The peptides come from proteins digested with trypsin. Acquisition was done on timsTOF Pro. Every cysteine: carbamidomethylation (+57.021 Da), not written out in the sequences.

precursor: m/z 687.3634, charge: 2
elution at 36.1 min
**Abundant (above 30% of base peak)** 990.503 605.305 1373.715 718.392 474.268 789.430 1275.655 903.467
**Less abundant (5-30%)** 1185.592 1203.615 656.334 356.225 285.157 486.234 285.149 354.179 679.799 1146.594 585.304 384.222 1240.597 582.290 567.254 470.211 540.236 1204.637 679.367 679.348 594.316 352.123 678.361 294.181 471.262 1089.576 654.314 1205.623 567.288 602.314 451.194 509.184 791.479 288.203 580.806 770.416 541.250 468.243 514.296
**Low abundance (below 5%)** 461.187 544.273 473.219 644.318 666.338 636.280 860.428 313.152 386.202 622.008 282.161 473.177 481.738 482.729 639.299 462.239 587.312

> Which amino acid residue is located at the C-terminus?
Arginine (R)

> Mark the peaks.
288.20 -> y2 | 474.27 -> y4 | 605.31 -> y5 | 718.39 -> y6 | 789.43 -> y7 | 903.47 -> y8 | 990.50 -> y9 | 1089.58 -> y10 | 1146.59 -> y11 | 1203.62 -> y12 | 602.31 -> y12^2+ | 285.16 -> b4 | 384.22 -> b5 | 471.26 -> b6 | 585.30 -> b7 | 656.33 -> b8 | 1185.59 -> y12-H2O | 567.29 -> b7-H2O | 639.30 -> b8-NH3 | 678.36 -> precursor-H2O^2+ | 1373.72 -> precursor | 386.20 -> int. SNAL

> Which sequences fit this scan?
1) VAGGVSNALMGEIR | 99%

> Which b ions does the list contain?
b4, b5, b6, b7 and b8.

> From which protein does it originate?
Phytoene/squalene synthase family protein (CCNA_02066, A0A0H3CB12), residues 47 to 60.